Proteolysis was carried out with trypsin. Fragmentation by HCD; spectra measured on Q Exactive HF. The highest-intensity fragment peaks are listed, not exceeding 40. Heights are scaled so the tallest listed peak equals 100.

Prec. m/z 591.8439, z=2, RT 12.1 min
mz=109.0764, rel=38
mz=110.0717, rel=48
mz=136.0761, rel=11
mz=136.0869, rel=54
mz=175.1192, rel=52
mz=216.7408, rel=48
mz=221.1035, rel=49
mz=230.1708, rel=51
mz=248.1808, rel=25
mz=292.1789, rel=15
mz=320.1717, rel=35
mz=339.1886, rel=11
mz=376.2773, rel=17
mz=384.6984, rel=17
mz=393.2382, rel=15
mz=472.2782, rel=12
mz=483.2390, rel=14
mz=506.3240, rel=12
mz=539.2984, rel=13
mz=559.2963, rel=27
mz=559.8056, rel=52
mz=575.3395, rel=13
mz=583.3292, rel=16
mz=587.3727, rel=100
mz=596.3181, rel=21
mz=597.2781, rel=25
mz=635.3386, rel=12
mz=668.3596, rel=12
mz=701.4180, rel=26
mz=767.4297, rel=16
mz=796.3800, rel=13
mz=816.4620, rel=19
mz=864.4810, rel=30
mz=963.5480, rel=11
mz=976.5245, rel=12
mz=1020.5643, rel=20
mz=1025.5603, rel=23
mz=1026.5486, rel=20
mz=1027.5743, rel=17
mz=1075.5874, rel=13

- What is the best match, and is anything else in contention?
  [TMT6plex]-HTEAVLQR
Estimated probability: 0.98

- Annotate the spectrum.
  - 110.0717: immonium H
- 175.1192: y_1
- 230.1708: tag ion
- 583.3292: precursor-NH3++
- 668.3596: b_4
- 767.4297: b_5
- 816.4620: y_7